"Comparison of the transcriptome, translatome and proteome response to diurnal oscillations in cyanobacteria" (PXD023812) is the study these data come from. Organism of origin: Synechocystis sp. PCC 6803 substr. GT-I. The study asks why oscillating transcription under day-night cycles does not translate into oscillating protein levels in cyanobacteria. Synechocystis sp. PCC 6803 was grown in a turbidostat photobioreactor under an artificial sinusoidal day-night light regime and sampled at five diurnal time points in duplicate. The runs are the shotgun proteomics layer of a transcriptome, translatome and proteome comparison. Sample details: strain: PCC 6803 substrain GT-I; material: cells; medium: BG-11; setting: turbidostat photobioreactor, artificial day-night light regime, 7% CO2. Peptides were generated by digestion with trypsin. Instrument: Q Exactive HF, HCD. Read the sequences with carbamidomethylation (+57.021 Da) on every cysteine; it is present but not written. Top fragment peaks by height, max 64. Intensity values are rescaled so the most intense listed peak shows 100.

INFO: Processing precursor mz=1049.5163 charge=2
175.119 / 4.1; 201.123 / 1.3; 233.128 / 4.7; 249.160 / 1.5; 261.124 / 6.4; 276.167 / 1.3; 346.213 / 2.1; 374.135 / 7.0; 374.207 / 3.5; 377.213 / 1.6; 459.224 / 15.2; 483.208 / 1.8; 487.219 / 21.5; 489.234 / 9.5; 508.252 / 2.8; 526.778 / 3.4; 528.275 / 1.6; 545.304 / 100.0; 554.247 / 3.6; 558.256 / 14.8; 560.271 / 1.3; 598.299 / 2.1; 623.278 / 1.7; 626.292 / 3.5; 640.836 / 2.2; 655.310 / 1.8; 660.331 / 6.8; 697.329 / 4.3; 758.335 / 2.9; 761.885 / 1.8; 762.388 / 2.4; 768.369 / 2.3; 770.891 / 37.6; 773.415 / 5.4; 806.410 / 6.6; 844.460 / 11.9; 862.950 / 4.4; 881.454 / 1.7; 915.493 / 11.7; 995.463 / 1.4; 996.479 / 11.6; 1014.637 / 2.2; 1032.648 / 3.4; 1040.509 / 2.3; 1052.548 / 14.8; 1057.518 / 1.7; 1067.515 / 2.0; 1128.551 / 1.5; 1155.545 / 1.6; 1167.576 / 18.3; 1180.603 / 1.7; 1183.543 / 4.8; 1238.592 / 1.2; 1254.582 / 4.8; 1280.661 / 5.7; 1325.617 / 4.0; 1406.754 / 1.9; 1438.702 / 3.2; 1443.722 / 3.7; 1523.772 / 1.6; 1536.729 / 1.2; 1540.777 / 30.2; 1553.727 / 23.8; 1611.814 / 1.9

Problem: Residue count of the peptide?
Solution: It contains 19 residues.

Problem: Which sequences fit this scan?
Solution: [-17.0265]-QFDLAPYIDHAALDPATTR - 99%

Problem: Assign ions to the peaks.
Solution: 175.119 y1, 233.128 int(PY-28), 261.124 int(PY), 276.167 y2, 374.135 b3, 374.207 int(PYI), 377.213 y3, 459.224 a4, 487.219 b4, 489.234 int(PYID), 526.778 y10^2+, 528.275 y5-17, 545.304 y5, 558.256 b5, 626.292 int(PYIDH), 640.836 y12^2+, 655.310 b6, 660.331 y6, 697.329 int(PYIDHA), 761.885 y14-18^2+, 762.388 y14-18^2+ isotope, 768.369 b14-18^2+, 770.891 y14^2+, 773.415 y7, 806.410 y15^2+, 844.460 y8, 862.950 y16^2+, 915.493 y9, 1040.509 precursor-18^2+, 1052.548 y10, 1155.545 a10, 1167.576 y11, 1183.543 b10, 1254.582 b11, 1280.661 y12, 1325.617 b12, 1438.702 b13, 1443.722 y13, 1540.777 y14, 1553.727 b14, 1611.814 y15

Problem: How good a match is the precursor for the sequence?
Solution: theoretical_mz=1049.5156; error=+0.6 ppm.

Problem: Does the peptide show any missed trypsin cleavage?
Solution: None present.

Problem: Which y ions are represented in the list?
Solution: y1, y2, y3, y5, y6, y7, y8, y9, y10, y11, y12, y13, y14, y15 and y16.